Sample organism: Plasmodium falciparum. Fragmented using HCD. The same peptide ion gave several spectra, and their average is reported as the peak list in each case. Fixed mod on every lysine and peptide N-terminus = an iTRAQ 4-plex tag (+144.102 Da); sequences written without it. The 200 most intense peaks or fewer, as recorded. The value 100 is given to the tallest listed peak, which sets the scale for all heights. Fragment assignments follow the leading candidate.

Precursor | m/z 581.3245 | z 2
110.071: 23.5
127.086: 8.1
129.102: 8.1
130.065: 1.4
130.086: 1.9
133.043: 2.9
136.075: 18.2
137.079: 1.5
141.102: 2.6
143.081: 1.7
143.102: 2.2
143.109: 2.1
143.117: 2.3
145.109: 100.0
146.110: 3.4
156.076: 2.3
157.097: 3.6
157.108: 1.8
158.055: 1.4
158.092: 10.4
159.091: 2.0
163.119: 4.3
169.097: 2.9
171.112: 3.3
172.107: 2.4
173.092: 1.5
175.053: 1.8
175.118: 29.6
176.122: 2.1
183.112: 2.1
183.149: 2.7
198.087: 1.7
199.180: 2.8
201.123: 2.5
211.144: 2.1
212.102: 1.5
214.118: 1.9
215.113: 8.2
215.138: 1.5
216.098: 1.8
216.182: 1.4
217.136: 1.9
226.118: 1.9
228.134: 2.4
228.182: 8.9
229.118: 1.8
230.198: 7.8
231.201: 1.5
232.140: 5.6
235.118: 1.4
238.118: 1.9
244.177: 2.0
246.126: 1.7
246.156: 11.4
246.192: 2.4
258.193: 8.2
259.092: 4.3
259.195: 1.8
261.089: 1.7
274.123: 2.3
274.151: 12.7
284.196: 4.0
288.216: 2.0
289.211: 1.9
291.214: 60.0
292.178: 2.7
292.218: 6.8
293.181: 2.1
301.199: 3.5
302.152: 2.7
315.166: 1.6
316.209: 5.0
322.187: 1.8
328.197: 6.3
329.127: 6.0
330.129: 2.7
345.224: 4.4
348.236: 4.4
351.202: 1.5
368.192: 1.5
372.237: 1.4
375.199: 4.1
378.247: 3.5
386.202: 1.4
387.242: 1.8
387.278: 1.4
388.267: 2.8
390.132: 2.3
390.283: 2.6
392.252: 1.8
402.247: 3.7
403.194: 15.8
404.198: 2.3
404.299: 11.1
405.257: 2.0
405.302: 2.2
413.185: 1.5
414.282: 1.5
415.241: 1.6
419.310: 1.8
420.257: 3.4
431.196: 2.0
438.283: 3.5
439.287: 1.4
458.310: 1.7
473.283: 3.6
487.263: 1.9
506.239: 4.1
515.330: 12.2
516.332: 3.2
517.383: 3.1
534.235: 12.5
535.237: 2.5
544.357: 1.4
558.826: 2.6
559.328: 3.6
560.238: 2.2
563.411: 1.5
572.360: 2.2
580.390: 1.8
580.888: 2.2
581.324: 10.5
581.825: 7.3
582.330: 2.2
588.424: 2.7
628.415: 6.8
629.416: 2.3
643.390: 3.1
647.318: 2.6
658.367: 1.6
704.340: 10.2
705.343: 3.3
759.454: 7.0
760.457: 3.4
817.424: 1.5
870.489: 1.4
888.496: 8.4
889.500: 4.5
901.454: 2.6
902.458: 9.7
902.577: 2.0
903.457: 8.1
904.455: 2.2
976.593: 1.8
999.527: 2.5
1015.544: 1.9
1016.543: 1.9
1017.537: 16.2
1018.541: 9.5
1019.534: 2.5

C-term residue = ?
Arginine [R].

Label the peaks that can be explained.
* 145.109 = cleaved tag
* 175.118 = y(1)
* 403.194 = b(2)
* 274.151 = b(1)
* 534.235 = b(3)
* 515.330 = y(5)
* 246.156 = a(1)
* 581.324 = p²⁺
* 158.092 = y(1)-NH3
* 704.340 = b(5)
* 888.496 = y(8)
* 215.113 = y(2)-NH3
* 581.825 = p²⁺ iso1
* 759.454 = y(7)
* 628.415 = y(6)
* 328.197 = y(3)-NH3
* 232.140 = y(2)
* 889.500 = y(8) iso1
* 345.224 = y(3)
* 375.199 = a(2)
* 506.239 = a(3)
* 284.196 = internal IGI
* 146.110 = cleaved tag iso1
* 760.457 = y(7) iso1
* 705.343 = b(5) iso1
* 516.332 = y(5) iso1
* 302.152 = internal MIG
* 647.318 = b(4)
* 535.237 = b(3) iso1
* 629.416 = y(6) iso1
* 404.198 = b(2) iso1
* 582.330 = p²⁺ iso2
* 176.122 = y(1) iso1
* 431.196 = internal EMIG
* 157.108 = y(1)-H2O
* 458.310 = y(4)
* 415.241 = internal MIGI
* 817.424 = b(6)
* 870.489 = y(8)-H2O

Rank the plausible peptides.
* EEMIGIIGR (99%)

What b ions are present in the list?
b1, b2, b3, b4, b5 and b6.

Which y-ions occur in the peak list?
y1, y2, y3, y4, y5, y6, y7 and y8.